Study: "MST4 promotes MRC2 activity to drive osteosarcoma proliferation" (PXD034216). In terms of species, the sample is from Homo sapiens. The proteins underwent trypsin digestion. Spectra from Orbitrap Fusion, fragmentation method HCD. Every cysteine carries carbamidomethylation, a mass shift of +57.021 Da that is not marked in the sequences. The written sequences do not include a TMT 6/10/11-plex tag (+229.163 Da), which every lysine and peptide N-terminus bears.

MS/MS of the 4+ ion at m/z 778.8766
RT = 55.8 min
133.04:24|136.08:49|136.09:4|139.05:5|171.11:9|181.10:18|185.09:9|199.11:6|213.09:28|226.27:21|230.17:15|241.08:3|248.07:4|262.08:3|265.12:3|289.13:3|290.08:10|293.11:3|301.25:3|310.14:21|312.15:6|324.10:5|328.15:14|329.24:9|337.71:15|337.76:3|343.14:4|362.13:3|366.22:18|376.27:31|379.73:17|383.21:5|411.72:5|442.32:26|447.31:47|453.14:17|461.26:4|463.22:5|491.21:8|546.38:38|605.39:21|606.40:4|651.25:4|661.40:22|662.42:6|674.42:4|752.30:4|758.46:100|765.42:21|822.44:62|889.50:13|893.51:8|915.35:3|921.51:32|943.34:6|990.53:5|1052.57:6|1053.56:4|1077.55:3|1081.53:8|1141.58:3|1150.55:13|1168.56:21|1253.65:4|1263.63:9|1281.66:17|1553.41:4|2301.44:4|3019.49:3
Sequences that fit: {"VLYCGVCSLPTEYCEYMPDVAK": "high, 99%"}
Molecular formula: C132[13C]8H216N28[15N]2O41S4 | Calculated mass: 3111.4831 Da | Precursor error: -1.9 ppm | Explained intensity: 83% | Bond coverage: 16 of 21 | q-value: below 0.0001 | Source protein: Density-regulated protein (DENR, O43583) | Position in protein: 31-52 | Precursor neutral mass: 3111.477 Da | Order taken from the database: P10-E15
Identified fragments:
  133.04 imm. C(cam)
  136.08 imm. Y
  171.11 internal-VA
  181.10 internal-PT-H2O
  185.09 internal-PD-CO
  199.11 internal-PT
  213.09 internal-PD
  230.17 intact tag
  248.07 internal-CS
  265.12 internal-EY-CO
  290.08 internal-CE
  293.11 internal-EY
  301.25 a1
  310.14 internal-PTE-H2O
  312.15 internal-PDV
  324.10 internal-YC
  328.15 internal-PTE
  329.24 b1
  376.27 y1
  379.73 y5++
  442.32 b2
  447.31 y2
  453.14 internal-EYC
  491.21 internal-PTEY
  546.38 y3
  605.39 b3
  661.40 y4
  758.46 y5
  765.42 b4
  822.44 b5
  889.50 y6
  893.51 a6
  921.51 b6
  1052.57 y7
  1081.53 b7
  1150.55 b8-H2O
  1168.56 b8
  1253.65 a9
  1263.63 b9-H2O
  1281.66 b9